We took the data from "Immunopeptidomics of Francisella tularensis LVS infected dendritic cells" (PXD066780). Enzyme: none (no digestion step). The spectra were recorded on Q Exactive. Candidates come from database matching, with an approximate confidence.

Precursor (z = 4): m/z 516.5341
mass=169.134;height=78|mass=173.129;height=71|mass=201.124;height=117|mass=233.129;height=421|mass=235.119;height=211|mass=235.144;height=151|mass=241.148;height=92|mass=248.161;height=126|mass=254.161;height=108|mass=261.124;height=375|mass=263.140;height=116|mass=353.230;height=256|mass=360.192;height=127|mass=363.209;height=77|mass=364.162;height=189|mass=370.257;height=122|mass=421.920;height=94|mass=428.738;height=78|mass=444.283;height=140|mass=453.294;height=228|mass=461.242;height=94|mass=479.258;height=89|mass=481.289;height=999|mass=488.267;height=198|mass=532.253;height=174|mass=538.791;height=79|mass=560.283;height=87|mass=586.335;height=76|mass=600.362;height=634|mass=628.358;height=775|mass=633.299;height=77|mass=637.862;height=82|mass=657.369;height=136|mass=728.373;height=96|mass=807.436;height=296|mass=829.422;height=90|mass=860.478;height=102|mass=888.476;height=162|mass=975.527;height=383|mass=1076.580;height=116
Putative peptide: RPVQFPYVTPAPHEPVKT
How sure: confident
Modifications: none; Error: +3.5 ppm; Share of listed intensity explained: 88%; Cleavages seen: 11 of 17; Organism: Mus musculus; Order taken from the database: R1-P2, P10-A11, P12-E14, P15-V16, K17-T18
Fragment ions:
mass=169.134;height=78 "n/a"|mass=173.129;height=71 "int VT-CO"|mass=201.124;height=117 "int VT"|mass=233.129;height=421 "int PY-CO"|mass=235.119;height=211 "int PH"|mass=235.144;height=151 "int YV-CO"|mass=241.148;height=92 "b4^2"|mass=248.161;height=126 "y2"|mass=254.161;height=108 "b2"|mass=261.124;height=375 "int PY"|mass=263.140;height=116 "int YV"|mass=353.230;height=256 "b3"|mass=360.192;height=127 "int PYV"|mass=363.209;height=77 "b6^2"|mass=364.162;height=189 "int PHE"|mass=370.257;height=122 "n/a"|mass=421.920;height=94 "n/a"|mass=428.738;height=78 "n/a"|mass=444.283;height=140 "y4"|mass=453.294;height=228 "a4"|mass=461.242;height=94 "int PYVT"|mass=479.258;height=89 "y13^3"|mass=481.289;height=999 "b4"|mass=488.267;height=198 "y9^2"|mass=532.253;height=174 "int PAPHE"|mass=538.791;height=79 "y10^2"|mass=560.283;height=87 "int PHEPV"|mass=586.335;height=76 "n/a"|mass=600.362;height=634 "a5"|mass=628.358;height=775 "b5"|mass=633.299;height=77 "n/a"|mass=637.862;height=82 "n/a"|mass=657.369;height=136 "n/a"|mass=728.373;height=96 "n/a"|mass=807.436;height=296 "y7"|mass=829.422;height=90 "n/a"|mass=860.478;height=102 "a7"|mass=888.476;height=162 "b7"|mass=975.527;height=383 "y9"|mass=1076.580;height=116 "y10"